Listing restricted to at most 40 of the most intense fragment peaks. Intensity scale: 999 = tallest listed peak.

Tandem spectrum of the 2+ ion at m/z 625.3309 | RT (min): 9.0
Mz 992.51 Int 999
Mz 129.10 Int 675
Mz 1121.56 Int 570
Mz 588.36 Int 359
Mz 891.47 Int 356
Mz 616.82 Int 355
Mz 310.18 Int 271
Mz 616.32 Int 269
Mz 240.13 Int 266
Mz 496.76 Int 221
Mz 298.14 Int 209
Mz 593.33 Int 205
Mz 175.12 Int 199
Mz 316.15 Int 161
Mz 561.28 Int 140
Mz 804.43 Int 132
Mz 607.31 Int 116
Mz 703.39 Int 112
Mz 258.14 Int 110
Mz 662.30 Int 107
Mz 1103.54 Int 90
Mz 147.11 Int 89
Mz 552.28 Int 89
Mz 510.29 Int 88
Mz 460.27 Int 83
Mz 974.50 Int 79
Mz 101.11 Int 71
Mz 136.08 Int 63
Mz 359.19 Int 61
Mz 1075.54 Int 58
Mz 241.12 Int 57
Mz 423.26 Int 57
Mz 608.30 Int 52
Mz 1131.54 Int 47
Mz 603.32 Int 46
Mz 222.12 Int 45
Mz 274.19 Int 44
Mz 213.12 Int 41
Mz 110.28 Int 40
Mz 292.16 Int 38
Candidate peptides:
- KETSTDKWVR - 0.99
Mass error: +0.8 ppm; Matched intensity: 68%; Backbone bonds with an ion: 9 of 9; Source protein: Titin (TTN, Q8WZ42); Location: 31296-31305; Taxon: Homo sapiens; Measured neutral mass: 1248.647 Da
Peak annotations: y1 at 175.12 | y2 at 274.19 | y3 at 460.27 | y4 at 588.36 | y5 at 703.39 | y6 at 804.43 | y7 at 891.47 | y8 at 992.51 | y8^2 at 496.76 | y9 at 1121.56 | y9^2 at 561.28 | b2 at 258.14 | b3 at 359.19 | b6 at 662.30 | b9 at 1075.54 | y8-H2O at 974.50 | y9-H2O at 1103.54 | y9-H2O^2 at 552.28 | b2-H2O at 240.13 | b2-NH3 at 241.12 | a1 at 101.11 | precursor-H2O^2 at 616.32 | precursor-NH3^2 at 616.82

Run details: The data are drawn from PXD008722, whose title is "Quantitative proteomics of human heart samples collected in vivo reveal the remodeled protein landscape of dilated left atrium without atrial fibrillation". Derived from Homo sapiens. Tissue homogenized, TCA precipitated, reduced/alkylated, Lys-C/trypsin in-solution digest, C18 SepPak desalting, high-pH reversed-phase prefractionation into 12 fractions; nano-LC C18 1 h gradient, Q Exactive HF, positive ESI, data-dependent Top12 HCD. Conditions of this sample: material: right atrium biopsy; clinical group: mitral valve regurgitation; fraction: 8. Digest: trypsin. Acquired with HCD fragmentation.